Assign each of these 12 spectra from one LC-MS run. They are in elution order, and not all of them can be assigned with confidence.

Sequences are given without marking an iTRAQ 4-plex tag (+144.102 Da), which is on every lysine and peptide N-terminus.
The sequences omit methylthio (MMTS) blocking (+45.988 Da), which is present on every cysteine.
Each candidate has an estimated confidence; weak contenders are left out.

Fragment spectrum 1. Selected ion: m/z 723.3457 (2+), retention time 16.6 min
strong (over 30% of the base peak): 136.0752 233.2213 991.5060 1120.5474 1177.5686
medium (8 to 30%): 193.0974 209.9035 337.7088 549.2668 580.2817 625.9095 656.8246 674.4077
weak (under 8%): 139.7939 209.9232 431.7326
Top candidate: KEQMGEEGYS (almost certain, 99%)
Elemental formula: C55[13C]6H96N14[15N]2O22S | Explained intensity: 69% | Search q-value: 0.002
Peak identities: b8 at 1177.5686, b6 at 991.5060, immonium Y at 136.0752, b7 at 1120.5474, b3 at 674.4077, b8-18^2 at 580.2817, b5^2 at 431.7326

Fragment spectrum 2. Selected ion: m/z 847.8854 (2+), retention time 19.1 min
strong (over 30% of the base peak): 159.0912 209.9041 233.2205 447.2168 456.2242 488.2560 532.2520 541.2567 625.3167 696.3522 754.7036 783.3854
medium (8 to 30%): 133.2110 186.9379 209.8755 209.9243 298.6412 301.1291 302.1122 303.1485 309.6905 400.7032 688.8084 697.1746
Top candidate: AGQSHASQSTYGGWN (highly likely, 85%)
Elemental formula: C69[13C]3H103N22[15N]O25 | Explained intensity: 57% | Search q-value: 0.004
Peak identities: immonium W at 159.0912, b5 at 625.3167, b6 at 696.3522, b10-18^2 at 541.2567, b8^2 at 456.2242, b8-18^2 at 447.2168, b7 at 783.3854, b4 at 488.2560, b13^2 at 688.8084, y2-18 at 301.1291, y2-17 at 302.1122

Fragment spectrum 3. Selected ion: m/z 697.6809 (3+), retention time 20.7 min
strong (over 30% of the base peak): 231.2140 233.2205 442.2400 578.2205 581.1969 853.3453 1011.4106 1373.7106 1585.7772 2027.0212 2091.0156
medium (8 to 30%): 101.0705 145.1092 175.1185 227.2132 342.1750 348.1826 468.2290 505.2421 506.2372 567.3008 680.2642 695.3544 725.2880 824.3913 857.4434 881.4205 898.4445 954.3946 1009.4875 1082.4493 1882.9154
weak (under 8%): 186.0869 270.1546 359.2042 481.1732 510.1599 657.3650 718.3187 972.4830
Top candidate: M(ox)VDPDEKDAEGQLPSR (highly likely, 90%)
Elemental formula: C81[13C]6H143N23[15N]2O32S | Explained intensity: 38% | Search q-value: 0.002
Peak identities: y13 at 1585.7772, precursor at 2091.0156, y11 at 1373.7106, b3-64 at 442.2400, y8 at 857.4434, tag ion at 145.1092, y1 at 175.1185, immonium Q at 101.0705, y3-17 at 342.1750, b3 at 506.2372, y3 at 359.2042, y6 at 657.3650, y9 at 972.4830, b5 at 718.3187

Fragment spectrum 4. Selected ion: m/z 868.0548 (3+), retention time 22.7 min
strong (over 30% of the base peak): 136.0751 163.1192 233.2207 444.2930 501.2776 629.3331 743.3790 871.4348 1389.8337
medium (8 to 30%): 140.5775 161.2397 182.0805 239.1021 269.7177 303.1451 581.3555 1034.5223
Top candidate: QEVQGGQYGSETGGSQQQQQGGGY (highly likely, 90%)
Elemental formula: C103[13C]3H160N33[15N]O43 | Explained intensity: 47% | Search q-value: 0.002
Peak identities: b7 at 871.4348, b4 at 629.3331, immonium Y at 136.0751, b3 at 501.2776, b6 at 743.3790, y2 at 239.1021, y1 at 182.0805

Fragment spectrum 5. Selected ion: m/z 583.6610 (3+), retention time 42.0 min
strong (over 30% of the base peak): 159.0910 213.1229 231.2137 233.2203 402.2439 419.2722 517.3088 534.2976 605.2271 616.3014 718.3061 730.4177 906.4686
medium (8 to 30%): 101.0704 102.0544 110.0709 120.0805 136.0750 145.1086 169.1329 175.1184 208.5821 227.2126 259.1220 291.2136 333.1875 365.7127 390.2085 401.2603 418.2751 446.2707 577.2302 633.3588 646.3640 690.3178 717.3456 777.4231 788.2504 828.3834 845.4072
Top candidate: TSIAPYELPVN(deam)QK (almost certain, 99%)
Elemental formula: C74[13C]6H129N17[15N]2O24 | Explained intensity: 44% | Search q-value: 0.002
Peak identities: b4 at 517.3088, y3 at 534.2976, y5 at 730.4177, y2 at 419.2722, b7 at 906.4686, y2-17 at 402.2439, y1 at 291.2136, b3 at 446.2707, tag ion at 145.1086, y5^2 at 365.7127, y2-18 at 401.2603, immonium Y at 136.0750, b2 at 333.1875, immonium E at 102.0544, immonium Q at 101.0704, a3 at 418.2751, b6 at 777.4231

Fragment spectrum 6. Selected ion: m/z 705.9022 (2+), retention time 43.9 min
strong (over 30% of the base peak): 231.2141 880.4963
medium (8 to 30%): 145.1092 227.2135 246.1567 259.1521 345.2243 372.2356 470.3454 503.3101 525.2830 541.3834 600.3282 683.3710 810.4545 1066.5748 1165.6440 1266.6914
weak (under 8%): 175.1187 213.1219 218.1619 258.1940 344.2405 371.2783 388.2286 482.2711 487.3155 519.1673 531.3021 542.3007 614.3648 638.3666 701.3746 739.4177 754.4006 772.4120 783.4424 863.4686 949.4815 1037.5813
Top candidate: TVWPGALPGGGVR (almost certain, 99%)
Elemental formula: C62[13C]3H103N18[15N]O16 | Explained intensity: 48% | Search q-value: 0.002 | Protein match: Thaumatin-like protein (CFC21_063914, A0A9R1KJL8) | Residues: 34-46
Peak identities: y10 at 880.4963, y11 at 1066.5748, b2 at 345.2243, b1 at 246.1567, a3 at 503.3101, y12 at 1165.6440, tag ion at 145.1092, b3 at 531.3021, y9 at 783.4424, y6 at 542.3007, a1 at 218.1619, y1 at 175.1187, y4 at 388.2286, y10-17 at 863.4686

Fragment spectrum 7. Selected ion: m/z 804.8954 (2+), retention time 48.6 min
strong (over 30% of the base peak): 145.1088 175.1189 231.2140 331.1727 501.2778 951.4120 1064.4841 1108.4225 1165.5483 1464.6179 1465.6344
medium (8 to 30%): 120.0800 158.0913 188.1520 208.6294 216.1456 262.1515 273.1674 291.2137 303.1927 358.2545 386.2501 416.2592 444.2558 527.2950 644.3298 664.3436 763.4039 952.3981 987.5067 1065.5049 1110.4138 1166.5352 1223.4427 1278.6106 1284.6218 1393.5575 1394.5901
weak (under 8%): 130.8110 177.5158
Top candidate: ADITLSCAPVGESR (almost certain, 99%)
Elemental formula: C63[13C]3H113N18[15N]O23S2 | Explained intensity: 44% | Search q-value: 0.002
Peak identities: b2 at 331.1727, y11 at 1165.5483, y9 at 951.4120, y10 at 1064.4841, tag ion at 145.1088, y1 at 175.1189, y12 at 1278.6106, a1 at 188.1520, b4-18 at 527.2950, b3 at 444.2558, y6 at 644.3298, y2 at 262.1515, b1 at 216.1456, a3 at 416.2592, y1-17 at 158.0913

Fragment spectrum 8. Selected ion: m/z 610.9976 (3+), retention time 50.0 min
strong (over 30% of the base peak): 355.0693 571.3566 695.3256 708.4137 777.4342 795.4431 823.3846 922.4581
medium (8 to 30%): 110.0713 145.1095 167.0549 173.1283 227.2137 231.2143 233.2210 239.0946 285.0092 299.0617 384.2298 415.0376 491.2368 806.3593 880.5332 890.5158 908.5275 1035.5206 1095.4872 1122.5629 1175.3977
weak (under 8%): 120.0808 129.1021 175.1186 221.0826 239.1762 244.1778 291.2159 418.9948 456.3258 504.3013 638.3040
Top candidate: VLVDHSIVQGFAMGGR selected as M+1 (almost certain, 99%)
Elemental formula: C78[13C]3H132N23[15N]O22S | Explained intensity: 62% | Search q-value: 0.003
Peak identities: b6 at 795.4431, b6-18 at 777.4342, y9 at 922.4581, b5 at 708.4137, b4 at 571.3566, y8 at 823.3846, y7 at 695.3256, immonium H at 110.0713, y8-17 at 806.3593, b7-18 at 890.5158, tag ion at 145.1095, a7 at 880.5332, b7 at 908.5275, y11 at 1122.5629, y5 at 491.2368, b8^2 at 504.3013, b1 at 244.1778, y6 at 638.3040, b3 at 456.3258, immonium F at 120.0808, y1 at 175.1186

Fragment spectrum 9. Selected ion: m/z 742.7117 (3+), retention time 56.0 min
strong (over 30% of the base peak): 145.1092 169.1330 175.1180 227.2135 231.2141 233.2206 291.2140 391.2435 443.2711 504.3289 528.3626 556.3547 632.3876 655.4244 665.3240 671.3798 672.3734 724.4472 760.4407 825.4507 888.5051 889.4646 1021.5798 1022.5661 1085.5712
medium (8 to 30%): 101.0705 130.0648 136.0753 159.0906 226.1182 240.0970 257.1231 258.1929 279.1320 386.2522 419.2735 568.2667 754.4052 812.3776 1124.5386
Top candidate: LFLQQQCSPVAM(ox)PQSLAR selected as M+3 (less likely, 35%) or LFLQQQ(deam)CSPVAM(ox)PQSLAR selected as M+2 (less likely, 10%) or LFLQ(deam)QQCSPVAM(ox)PQSLAR selected as M+2 (less likely, 5%) or LFLQQ(deam)QCSPVAM(ox)PQSLAR selected as M+2 (less likely, 5%)
Peak identities under the best match: y6 at 671.3798, y8-64 at 825.4507, y10-64 at 1021.5798, y10 at 1085.5712, tag ion at 145.1092, y1 at 175.1180, immonium Q at 101.0705, b1 at 258.1929

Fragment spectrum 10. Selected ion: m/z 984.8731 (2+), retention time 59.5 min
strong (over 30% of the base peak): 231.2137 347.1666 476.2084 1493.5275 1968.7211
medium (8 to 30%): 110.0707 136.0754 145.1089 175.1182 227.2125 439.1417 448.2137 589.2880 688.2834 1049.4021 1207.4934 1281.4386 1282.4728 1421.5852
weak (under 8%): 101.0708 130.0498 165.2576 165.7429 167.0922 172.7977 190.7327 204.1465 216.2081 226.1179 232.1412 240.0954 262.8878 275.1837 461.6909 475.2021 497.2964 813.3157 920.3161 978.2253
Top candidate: SDEPDTMEYCNLGCR (highly likely, 85%)
Elemental formula: C74[13C]3H121N20[15N]O29S5 | Explained intensity: 54% | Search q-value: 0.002
Peak identities: y12 at 1493.5275, precursor at 1968.7211, b2 at 347.1666, b3 at 476.2084, tag ion at 145.1089, immonium Y at 136.0754, y10 at 1281.4386, b8 at 1049.4021, y1 at 175.1182, a3 at 448.2137, b5 at 688.2834, y7 at 920.3161, b1 at 232.1412, a1 at 204.1465

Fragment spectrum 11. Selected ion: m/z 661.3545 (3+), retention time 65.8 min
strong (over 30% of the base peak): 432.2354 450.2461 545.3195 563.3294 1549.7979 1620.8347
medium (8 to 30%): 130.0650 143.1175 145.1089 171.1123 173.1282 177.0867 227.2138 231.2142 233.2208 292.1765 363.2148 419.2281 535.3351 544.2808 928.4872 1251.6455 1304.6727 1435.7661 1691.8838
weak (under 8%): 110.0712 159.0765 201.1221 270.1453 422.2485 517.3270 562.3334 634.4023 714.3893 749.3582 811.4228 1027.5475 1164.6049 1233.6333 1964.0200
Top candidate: AEAQIGVDVHSALNAALTG selected as M+1 (almost certain, 99%)
Elemental formula: C82[13C]3H141N24[15N]O29 | Explained intensity: 33% | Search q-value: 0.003
Peak identities: b15 at 1620.8347, b14 at 1549.7979, b16 at 1691.8838, b13 at 1435.7661, b12-18 at 1304.6727, b8 at 928.4872, y2 at 177.0867, b11 at 1251.6455, b4 at 544.2808, tag ion at 145.1089, b9 at 1027.5475, b10 at 1164.6049, immonium H at 110.0712, b11-18 at 1233.6333, b6 at 714.3893, y2-18 at 159.0765

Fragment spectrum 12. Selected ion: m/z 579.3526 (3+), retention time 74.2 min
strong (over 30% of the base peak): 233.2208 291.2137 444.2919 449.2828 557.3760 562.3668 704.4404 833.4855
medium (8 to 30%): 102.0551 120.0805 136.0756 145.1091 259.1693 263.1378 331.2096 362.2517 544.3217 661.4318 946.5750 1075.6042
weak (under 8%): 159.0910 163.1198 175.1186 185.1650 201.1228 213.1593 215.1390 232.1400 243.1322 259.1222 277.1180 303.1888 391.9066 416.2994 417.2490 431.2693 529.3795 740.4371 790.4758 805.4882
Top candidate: SVLIFEIEVLSAK (almost certain, 99%)
Elemental formula: C76[13C]6H138N16[15N]2O22 | Explained intensity: 84% | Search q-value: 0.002
Peak identities: b6 at 833.4855, y3 at 449.2828, b4 at 557.3760, b3 at 444.2919, y4 at 562.3668, y1 at 291.2137, b5 at 704.4404, y2 at 362.2517, b8 at 1075.6042, immonium F at 120.0805, y5 at 661.4318, b7 at 946.5750, immonium E at 102.0551, b2 at 331.2096, tag ion at 145.1091, y6 at 790.4758, int(FE) at 277.1180, a3 at 416.2994, int(EI) at 243.1322, a4 at 529.3795, a6 at 805.4882, int(LS) at 201.1228, int(VL-28) at 185.1650, int(VL) at 213.1593, y3-18 at 431.2693, int(EI-28) at 215.1390, b1 at 232.1400

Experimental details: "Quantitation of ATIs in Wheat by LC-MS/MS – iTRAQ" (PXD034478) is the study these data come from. Organisms in this study: Triticum aestivum and Triticum turgidum subsp. durum. Conditions of this sample: material: wholemeal flour (grain); extract: total extractable protein (50% 1-propanol, Tris-HCl, DTT), tryptic peptides; itraq mix: control cultivar (114, 116) and ATI-silenced line (115, 117). The proteins had been digested by trypsin. The experiment used Q Exactive HF as its mass spectrometer.